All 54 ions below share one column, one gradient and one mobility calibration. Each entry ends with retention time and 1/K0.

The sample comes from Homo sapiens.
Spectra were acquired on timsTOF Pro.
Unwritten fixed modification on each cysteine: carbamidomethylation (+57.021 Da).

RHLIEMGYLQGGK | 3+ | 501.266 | 39.6 min | 0.827
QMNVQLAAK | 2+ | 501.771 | 32.3 min | 0.872
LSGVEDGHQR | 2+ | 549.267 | 9.3 min | 0.862
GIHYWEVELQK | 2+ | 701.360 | 52.7 min | 1.002
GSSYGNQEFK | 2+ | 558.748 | 22.6 min | 0.860
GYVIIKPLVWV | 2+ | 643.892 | 92.4 min | 0.936
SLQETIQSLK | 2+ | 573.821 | 50.6 min | 0.910
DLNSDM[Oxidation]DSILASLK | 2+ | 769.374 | 72.5 min | 1.052
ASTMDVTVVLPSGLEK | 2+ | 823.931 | 72.7 min | 1.064
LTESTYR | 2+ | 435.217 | 17.9 min | 0.788
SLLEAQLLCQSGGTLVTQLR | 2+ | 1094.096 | 86.9 min | 1.229
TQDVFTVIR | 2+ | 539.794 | 54.9 min | 0.867
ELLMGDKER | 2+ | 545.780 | 25.8 min | 0.893
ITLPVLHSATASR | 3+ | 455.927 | 49.1 min | 0.764
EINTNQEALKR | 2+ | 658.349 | 22.0 min | 0.927
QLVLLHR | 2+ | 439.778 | 33.7 min | 0.814
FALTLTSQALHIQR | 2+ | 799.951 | 65.5 min | 1.149
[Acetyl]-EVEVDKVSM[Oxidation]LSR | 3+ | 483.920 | 50.9 min | 0.765
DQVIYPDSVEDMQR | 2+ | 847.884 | 55.3 min | 1.070
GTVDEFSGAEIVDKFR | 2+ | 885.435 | 67.2 min | 1.155
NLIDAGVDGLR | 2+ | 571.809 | 58.3 min | 0.890
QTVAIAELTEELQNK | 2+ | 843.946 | 72.8 min | 1.087
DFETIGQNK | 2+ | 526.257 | 34.0 min | 0.855
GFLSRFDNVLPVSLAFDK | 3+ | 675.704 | 74.2 min | 0.875
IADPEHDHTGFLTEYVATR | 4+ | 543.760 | 54.6 min | 0.877
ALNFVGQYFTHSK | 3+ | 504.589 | 59.6 min | 0.802
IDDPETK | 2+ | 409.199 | 14.6 min | 0.768
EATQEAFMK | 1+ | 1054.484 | 30.1 min | 1.326
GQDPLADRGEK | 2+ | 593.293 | 18.3 min | 0.886
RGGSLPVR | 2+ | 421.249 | 11.2 min | 0.771
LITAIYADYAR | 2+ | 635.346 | 59.6 min | 0.957
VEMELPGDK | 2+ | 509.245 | 41.2 min | 0.840
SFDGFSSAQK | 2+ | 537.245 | 33.3 min | 0.846
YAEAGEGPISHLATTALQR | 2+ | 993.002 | 58.2 min | 1.180
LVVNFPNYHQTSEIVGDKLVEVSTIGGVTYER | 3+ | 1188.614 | 85.6 min | 1.181
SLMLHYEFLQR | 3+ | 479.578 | 62.1 min | 0.758
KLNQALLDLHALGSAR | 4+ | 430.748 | 55.4 min | 0.778
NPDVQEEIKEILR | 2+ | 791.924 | 70.3 min | 1.082
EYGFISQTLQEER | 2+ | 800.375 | 60.1 min | 1.045
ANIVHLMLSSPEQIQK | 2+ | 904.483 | 62.6 min | 1.131
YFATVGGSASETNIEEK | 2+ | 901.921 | 45.8 min | 1.114
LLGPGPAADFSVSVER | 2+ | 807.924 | 67.7 min | 1.063
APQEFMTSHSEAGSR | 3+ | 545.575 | 26.8 min | 0.819
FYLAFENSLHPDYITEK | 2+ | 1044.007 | 75.3 min | 1.244
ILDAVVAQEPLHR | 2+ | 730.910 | 51.2 min | 1.053
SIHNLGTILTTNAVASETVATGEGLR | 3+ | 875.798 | 73.6 min | 1.030
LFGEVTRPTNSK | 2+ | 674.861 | 31.2 min | 0.993
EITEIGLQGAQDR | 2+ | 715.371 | 46.1 min | 0.997
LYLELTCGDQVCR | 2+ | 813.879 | 60.0 min | 1.074
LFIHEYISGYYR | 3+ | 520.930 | 59.7 min | 0.828
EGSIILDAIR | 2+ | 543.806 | 63.8 min | 0.875
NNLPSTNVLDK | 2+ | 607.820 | 41.6 min | 0.922
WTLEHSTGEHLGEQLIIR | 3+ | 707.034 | 59.2 min | 0.960
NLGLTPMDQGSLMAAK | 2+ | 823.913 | 65.2 min | 1.057